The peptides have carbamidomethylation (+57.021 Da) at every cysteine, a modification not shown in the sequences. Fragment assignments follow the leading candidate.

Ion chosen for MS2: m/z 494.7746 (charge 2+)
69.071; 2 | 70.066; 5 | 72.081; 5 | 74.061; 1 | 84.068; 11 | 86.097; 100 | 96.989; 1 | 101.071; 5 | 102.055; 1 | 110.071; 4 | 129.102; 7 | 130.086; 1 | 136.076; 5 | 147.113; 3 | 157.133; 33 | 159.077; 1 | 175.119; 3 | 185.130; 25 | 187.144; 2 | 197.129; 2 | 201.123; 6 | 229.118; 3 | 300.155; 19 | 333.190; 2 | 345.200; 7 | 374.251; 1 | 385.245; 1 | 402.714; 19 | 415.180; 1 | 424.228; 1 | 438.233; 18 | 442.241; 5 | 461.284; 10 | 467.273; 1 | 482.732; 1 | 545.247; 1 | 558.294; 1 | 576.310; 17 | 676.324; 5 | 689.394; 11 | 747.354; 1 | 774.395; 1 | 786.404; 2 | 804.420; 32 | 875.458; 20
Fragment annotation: {"y1": 147.113, "y3": 374.251, "y4": 461.284, "y5": 576.310, "y6": 689.394, "y6++": 345.200, "y7": 804.420, "y7++": 402.714, "y8": 875.458, "y8++": 438.233, "b2": 185.130, "b3": 300.155, "y1-H2O": 129.102, "y1-NH3": 130.086, "y5-H2O": 558.294, "y7-H2O": 786.404, "a2": 157.133, "SA internal": 159.077, "DL-CO internal": 201.123, "DL internal": 229.118, "ADLD internal": 415.180, "imm L/I": 86.097}
Sequences that fit:
1. IADLDSARK [0.99]
Modifications: none
Formula: C41H73N13O15
Matched intensity: 84%
Cleavages seen: 7 of 8
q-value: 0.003
Precursor neutral mass: 987.535 Da
Cleavage: one end was not made by the enzyme
Order not fixed by the main ion series: A7-R8

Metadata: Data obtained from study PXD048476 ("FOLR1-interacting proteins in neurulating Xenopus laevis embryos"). Organism: Xenopus laevis. Cleaved with trypsin. For these measurements the instrument was Q Exactive.